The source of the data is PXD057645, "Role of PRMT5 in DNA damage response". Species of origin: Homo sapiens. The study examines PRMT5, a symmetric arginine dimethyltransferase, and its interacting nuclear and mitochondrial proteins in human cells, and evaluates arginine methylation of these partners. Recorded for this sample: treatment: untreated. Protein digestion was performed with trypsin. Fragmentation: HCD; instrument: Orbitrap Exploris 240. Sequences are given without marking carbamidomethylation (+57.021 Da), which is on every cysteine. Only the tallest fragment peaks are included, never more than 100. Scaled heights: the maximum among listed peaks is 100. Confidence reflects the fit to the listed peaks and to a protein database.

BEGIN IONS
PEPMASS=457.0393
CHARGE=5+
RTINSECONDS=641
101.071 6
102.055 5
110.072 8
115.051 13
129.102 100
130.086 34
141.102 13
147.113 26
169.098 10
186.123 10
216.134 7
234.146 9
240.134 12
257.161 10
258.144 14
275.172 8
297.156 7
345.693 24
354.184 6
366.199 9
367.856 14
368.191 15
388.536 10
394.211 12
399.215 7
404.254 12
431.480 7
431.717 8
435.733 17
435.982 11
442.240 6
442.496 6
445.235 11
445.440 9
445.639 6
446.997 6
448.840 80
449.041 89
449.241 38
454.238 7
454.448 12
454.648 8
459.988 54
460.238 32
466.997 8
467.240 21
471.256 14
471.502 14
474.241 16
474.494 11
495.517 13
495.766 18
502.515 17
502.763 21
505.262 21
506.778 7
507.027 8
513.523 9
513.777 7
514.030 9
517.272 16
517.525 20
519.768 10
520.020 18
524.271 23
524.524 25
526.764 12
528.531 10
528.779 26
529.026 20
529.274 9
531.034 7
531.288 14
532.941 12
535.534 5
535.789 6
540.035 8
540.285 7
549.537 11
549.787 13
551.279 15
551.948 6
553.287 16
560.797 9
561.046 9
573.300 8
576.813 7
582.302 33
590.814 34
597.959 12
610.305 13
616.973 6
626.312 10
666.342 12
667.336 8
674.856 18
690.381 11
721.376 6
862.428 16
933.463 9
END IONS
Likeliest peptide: KKAEGGGGGGRPGAPAAGDGKTEQK
Certainty: 0.90
Molecular formula: C93H157N33O34; Calculated monoisotopic mass: 2280.1571 Da; Precursor mass error: +1.3 ppm; Explained intensity: 32%; Cleavages seen: 10 of 24; Measured neutral mass: 2280.160 Da
Assignments:
* 147.113 = y1
* 275.172 = y2
* 505.262 = y4
* 690.381 = y6
* 345.693 = y6^2+
* 862.428 = y8
* 431.717 = y8^2+
* 933.463 = y9
* 467.240 = y9^2+
* 551.279 = y11^2+
* 367.856 = y11^3+
* 532.941 = y17^3+
* 551.948 = y18^3+
* 129.102 = b2^2+
* 590.814 = b14^2+
* 394.211 = b14^3+
* 674.856 = b16^2+
* 130.086 = y1-NH3
* 257.161 = y2-H2O
* 258.144 = y2-NH3
* 582.302 = b14-NH3^2+
* 666.342 = b16-NH3^2+
* 240.134 = internal-APA
* 297.156 = internal-GAPA
* 101.071 = immonium Q
* 102.055 = immonium E
* 368.191 = y11^3+ M+1